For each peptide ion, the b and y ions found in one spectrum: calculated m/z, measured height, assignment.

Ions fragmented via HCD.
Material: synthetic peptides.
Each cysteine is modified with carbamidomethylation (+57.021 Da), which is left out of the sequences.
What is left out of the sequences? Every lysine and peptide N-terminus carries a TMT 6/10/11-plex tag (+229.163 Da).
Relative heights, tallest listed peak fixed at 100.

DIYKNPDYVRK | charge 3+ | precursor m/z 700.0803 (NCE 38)
266.692 3 (y2++), 345.197 38 (b1), 376.276 36 (y1), 397.758 100 (y4++), 458.281 15 (b2), 489.805 7 (b4++), 503.798 14 (y6++), 532.377 3 (y2), 546.826 16 (b5++), 560.819 14 (y7++)
621.345 11 (b3), 652.866 44 (b7++), 734.398 7 (b8++), 739.448 7 (y8++), 783.932 7 (b9++), 794.509 22 (y4), 820.980 14 (y9++), 877.522 28 (y10++), 978.602 7 (b4), 1006.588 8 (y6)
1092.645 8 (b5), 1120.631 15 (y7), 1304.725 20 (b7)

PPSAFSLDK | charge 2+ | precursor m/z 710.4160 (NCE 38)
327.223 7 (b1), 376.276 100 (y1), 491.303 15 (y2), 511.308 9 (b3), 547.308 1 (y8++), 582.345 14 (b4), 604.387 7 (y3), 691.419 17 (y4), 729.413 10 (b5), 816.445 7 (b6)
838.487 10 (y5), 909.524 6 (y6), 929.529 4 (b7), 996.556 5 (y7), 1044.556 22 (b8), 1093.609 24 (y8)

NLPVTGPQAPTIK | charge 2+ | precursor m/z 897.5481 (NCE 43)
344.213 100 (b1), 376.276 32 (y1), 457.297 47 (b2), 489.360 10 (y2), 554.350 7 (b3), 590.407 3 (y3), 653.418 11 (b4), 687.460 37 (y4), 754.466 7 (b5), 758.497 9 (y5)
811.488 6 (b6), 983.609 2 (y7), 1036.599 2 (b8), 1040.630 3 (y8), 1107.636 2 (b9), 1141.678 2 (y9), 1337.799 2 (y11)

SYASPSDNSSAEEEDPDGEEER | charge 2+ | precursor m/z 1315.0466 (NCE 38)
175.119 13 (y1), 304.162 12 (y2), 317.202 15 (b1), 433.204 7 (y3), 480.266 20 (b2), 551.303 26 (b3), 562.247 1 (y4), 619.268 66 (y5), 638.335 28 (b4), 734.295 2 (y6)
822.419 2 (b6), 831.348 100 (y7), 937.446 17 (b7), 946.375 4 (y8), 1051.489 3 (b8), 1075.417 2 (y9), 1138.521 2 (b9), 1204.460 1 (y10), 1225.553 2 (b10), 1296.591 1 (b11)
1404.540 1 (y12), 1425.633 2 (b12), 1692.647 2 (y15), 1798.745 3 (b15)

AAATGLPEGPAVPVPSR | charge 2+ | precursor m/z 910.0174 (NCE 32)
175.119 12 (y1), 262.151 2 (y2), 301.207 39 (b1), 359.204 27 (y3), 372.244 40 (b2), 443.282 41 (b3), 458.272 2 (y4), 544.329 28 (b4), 553.304 2 (y11++), 555.325 49 (y5)
601.351 56 (b5), 654.393 6 (y6), 714.435 100 (b6), 725.430 1 (y7), 811.488 2 (b7), 822.483 10 (y8), 879.505 51 (y9), 940.530 22 (b8), 997.552 10 (b9), 1008.547 3 (y10)
1105.600 82 (y11), 1165.641 9 (b11), 1218.684 7 (y12), 1264.710 16 (b12), 1275.706 20 (y13), 1376.753 18 (y14), 1447.790 14 (y15), 1460.831 5 (b14), 1518.828 15 (y16)

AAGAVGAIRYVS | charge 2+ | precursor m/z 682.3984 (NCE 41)
205.118 8 (y2), 301.207 72 (b1), 372.244 30 (b2), 429.266 29 (b3), 498.811 85 (b9++), 500.303 71 (b4), 524.283 10 (y4), 580.343 24 (b10++), 599.371 43 (b5), 629.877 14 (b11++)
637.367 5 (y5), 656.393 75 (b6), 708.404 3 (y6), 727.430 100 (b7), 765.425 12 (y7), 840.514 19 (b8), 864.494 9 (y8), 935.531 9 (y9), 992.552 17 (y10), 1063.589 29 (y11)

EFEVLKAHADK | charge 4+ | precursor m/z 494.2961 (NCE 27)
281.674 1 (y3++), 350.203 28 (y4++), 359.213 2 (b1), 376.276 17 (y1), 376.569 5 (y6+++), 385.722 8 (y5++), 414.264 5 (y7+++), 447.287 16 (y8+++), 471.615 41 (b8+++), 490.301 12 (y9+++)
491.303 41 (y2), 495.294 37 (b9+++), 506.281 4 (b2), 533.636 9 (b10+++), 539.324 3 (y10+++), 562.340 76 (y3), 564.351 14 (y6++), 602.871 41 (b6++), 620.893 9 (y7++), 635.324 20 (b3)
638.389 100 (b7++), 670.427 2 (y8++), 699.399 10 (y4), 706.919 5 (b8++), 734.392 12 (b4), 770.436 4 (y5), 847.476 2 (b5)

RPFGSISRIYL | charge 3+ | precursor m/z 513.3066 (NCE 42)
132.102 27 (y1), 193.639 30 (b1++), 295.165 43 (y2), 344.211 8 (b4++), 386.271 12 (b1), 387.727 40 (b5++), 444.269 60 (b6++), 487.785 60 (b7++), 564.350 8 (y4), 565.835 5 (b8++)
651.382 100 (y5), 764.466 32 (y6), 774.446 10 (b5), 851.499 20 (y7), 908.520 45 (y8), 974.562 10 (b7), 1055.588 12 (y9), 1152.641 22 (y10)

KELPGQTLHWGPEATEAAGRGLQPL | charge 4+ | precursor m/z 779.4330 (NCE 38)
132.102 3 (y1), 229.155 57 (y2), 294.218 3 (b1++), 358.739 31 (b2++), 415.281 29 (b3++), 463.807 3 (b4++), 488.298 18 (b9+++), 492.318 8 (b5++), 550.324 8 (b10+++), 556.347 38 (b6++)
569.331 28 (b11+++), 587.428 4 (b1), 601.682 8 (b12+++), 606.871 100 (b7++), 644.696 12 (b13+++), 663.413 83 (b8++), 668.375 6 (b14+++), 702.058 1 (b15+++), 716.471 8 (b2), 731.943 33 (b9++)
740.441 9 (y7), 745.072 3 (b16+++), 768.751 2 (b17+++), 792.430 1 (b18+++), 811.478 13 (y8), 824.982 4 (b10++), 829.555 11 (b3), 853.493 9 (b11++), 882.516 17 (y9), 920.173 1 (b22+++)
962.859 3 (b23+++), 966.541 1 (b13++), 983.629 1 (b5), 1011.558 11 (y10), 1111.688 3 (b6), 1112.606 13 (y11), 1183.643 9 (y12), 1212.735 5 (b7), 1312.686 3 (y13), 1325.819 7 (b8)
1409.738 9 (y14), 1466.760 13 (y15), 1652.839 2 (y16)

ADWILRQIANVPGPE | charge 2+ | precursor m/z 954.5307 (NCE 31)
245.113 44 (y2), 301.207 4 (b1), 302.135 16 (y3), 399.187 100 (y4), 416.234 22 (b2), 498.256 7 (y5), 556.824 2 (b7++), 602.314 3 (b3), 613.366 4 (b8++), 648.885 5 (b9++)
705.906 48 (b10++), 715.398 5 (b4), 746.917 2 (y13++), 755.441 52 (b11++), 803.967 11 (b12++), 828.482 2 (b5), 832.478 17 (b13++), 881.004 2 (b14++), 984.583 2 (b6), 1080.580 2 (y10)
1193.664 2 (y11), 1225.725 3 (b8), 1296.763 3 (b9), 1306.748 1 (y12), 1410.806 5 (b10), 1492.827 6 (y13), 1509.874 16 (b11)

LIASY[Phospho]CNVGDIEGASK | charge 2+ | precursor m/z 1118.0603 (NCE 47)
343.254 100 (b1), 376.276 17 (y1), 456.338 49 (b2), 463.308 15 (y2), 527.375 29 (b3), 534.345 6 (y3), 591.366 12 (y4), 614.407 15 (b4), 720.409 6 (y5), 833.493 4 (y6)
857.437 2 (b5), 1005.541 3 (y8), 1131.511 2 (b7)

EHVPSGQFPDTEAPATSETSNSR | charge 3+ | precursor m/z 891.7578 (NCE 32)
175.119 2 (y1), 262.151 2 (y2), 298.174 2 (b3++), 346.700 1 (b4++), 359.213 4 (b1), 376.194 1 (y3), 390.216 2 (b5++), 418.727 3 (b6++), 463.226 3 (y4), 482.756 46 (b7++)
496.272 22 (b2), 525.247 13 (y10++), 556.290 20 (b8++), 560.765 3 (y11++), 564.274 8 (y5), 595.340 68 (b3), 604.817 2 (b9++), 662.330 8 (b10++), 692.393 1 (b4), 693.316 4 (y6)
712.854 4 (b11++), 777.375 12 (b12++), 779.425 4 (b5), 780.348 11 (y7), 781.850 5 (y15++), 812.894 9 (b13++), 836.446 6 (b6), 855.384 3 (y16++), 881.396 15 (y8), 952.433 9 (y9)
964.505 23 (b7), 1039.967 2 (y20++), 1049.486 100 (y10), 1111.573 33 (b8), 1120.523 25 (y11), 1249.566 10 (y12), 1323.653 2 (b10), 1350.613 9 (y13), 1465.640 5 (y14), 1553.743 3 (b12)
1562.693 26 (y15), 1624.781 4 (b13), 1709.761 1 (y16)